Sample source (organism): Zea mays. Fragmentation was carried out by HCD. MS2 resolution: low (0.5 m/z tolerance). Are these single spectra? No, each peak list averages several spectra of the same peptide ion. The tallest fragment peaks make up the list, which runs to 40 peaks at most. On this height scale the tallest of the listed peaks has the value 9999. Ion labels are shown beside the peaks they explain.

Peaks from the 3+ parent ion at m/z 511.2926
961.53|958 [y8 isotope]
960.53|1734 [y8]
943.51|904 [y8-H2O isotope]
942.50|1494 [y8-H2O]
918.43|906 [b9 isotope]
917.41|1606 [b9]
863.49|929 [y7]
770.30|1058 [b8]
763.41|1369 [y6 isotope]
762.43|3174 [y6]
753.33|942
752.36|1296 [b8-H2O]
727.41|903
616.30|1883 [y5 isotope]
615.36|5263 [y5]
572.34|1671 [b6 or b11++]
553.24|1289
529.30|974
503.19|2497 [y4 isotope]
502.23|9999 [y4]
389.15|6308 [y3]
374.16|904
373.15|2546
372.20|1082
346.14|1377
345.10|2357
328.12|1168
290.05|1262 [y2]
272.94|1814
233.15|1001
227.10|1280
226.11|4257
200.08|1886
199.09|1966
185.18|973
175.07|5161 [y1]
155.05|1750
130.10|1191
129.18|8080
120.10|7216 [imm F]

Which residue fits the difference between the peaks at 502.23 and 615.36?
Subtraction gives 113.13, which matches the residue mass of leucine or isoleucine (L/I) (113.08).

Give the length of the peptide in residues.
The peptide is 14 residues long.

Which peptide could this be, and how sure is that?
AKPGAFPTFLLVDR
Est. probability: 99%

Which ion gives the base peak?
Peak m/z 502.23 -> y4: the last 4 residues (LVDR), charge 1+.

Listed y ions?
y1, y2, y3, y4, y5, y6, y7 and y8.